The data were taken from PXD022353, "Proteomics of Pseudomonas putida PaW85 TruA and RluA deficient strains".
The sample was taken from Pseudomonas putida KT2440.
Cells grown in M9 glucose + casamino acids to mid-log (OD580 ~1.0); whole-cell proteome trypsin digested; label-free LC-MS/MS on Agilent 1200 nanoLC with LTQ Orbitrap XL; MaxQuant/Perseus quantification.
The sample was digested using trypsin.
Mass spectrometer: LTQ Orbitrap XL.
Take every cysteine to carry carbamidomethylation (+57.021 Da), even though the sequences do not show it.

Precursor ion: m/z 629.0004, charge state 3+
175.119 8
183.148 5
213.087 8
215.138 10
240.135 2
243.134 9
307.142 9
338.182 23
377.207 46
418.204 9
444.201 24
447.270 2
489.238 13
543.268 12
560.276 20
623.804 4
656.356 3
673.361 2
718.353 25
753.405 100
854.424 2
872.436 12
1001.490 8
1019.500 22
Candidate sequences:
- EKELSDLGFIPLVHCK | 90%
PTMs: only the fixed ones; Chemical formula: C85H137N21O25S; Calculated monoisotopic mass: 1883.9815 Da; Mass error: -1.1 ppm; Intensity explained: 69%; Cleavages seen: 7 of 15; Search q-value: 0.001; Source protein: Uricase/urate oxidase (puuD, Q88IA0); Residues whose order the peaks leave open: E1-G8, C15-K16
Peaks accounted for: {"y6": 753.405, "y6++": 377.207, "y3": 444.201, "b9": 1019.500, "y4": 543.268, "b8": 872.436, "internal EL-CO": 215.138, "y2": 307.142, "internal EL": 243.134, "b9-H2O": 1001.490, "y5": 656.356, "b8-H2O": 854.424, "b2-H2O": 240.135, "internal PLVH": 447.270}